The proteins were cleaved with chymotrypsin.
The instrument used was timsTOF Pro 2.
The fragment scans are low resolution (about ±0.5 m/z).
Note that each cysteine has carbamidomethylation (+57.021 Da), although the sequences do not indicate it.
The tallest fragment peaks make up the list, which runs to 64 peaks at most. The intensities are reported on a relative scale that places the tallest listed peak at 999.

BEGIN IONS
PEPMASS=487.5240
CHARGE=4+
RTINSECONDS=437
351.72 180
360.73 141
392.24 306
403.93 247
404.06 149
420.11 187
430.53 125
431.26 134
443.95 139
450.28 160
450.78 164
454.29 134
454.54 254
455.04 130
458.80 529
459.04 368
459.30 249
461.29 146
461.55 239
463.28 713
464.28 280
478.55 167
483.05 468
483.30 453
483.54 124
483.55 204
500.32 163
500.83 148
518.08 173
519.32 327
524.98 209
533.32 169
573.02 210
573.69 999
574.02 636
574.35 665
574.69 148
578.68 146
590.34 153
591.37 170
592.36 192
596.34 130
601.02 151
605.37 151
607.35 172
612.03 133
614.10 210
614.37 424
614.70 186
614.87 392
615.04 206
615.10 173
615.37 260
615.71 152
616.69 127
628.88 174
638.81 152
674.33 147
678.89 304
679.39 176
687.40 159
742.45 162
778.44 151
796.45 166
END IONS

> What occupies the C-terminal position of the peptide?
Phenylalanine (F).

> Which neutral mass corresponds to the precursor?
(m/z − 1.00728) × 4 = 1946.067 Da.

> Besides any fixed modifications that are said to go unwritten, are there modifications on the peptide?
No, there is none to report.

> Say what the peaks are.
y4 (591.37) | y9^2 (574.35) | b8^2 (500.32) | b10^2 (614.37) | b11^2 (678.89) | parent-H2O^4 (483.05)

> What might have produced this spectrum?
1. KEEERKKALDERLRF: 98%

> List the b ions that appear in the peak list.
b8, b10 and b11.

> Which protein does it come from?
Drebrin (DBN1, Q16643), residues 192 to 206.

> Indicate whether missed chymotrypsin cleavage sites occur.
2, namely after L9 and L13.

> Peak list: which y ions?
y4 and y9.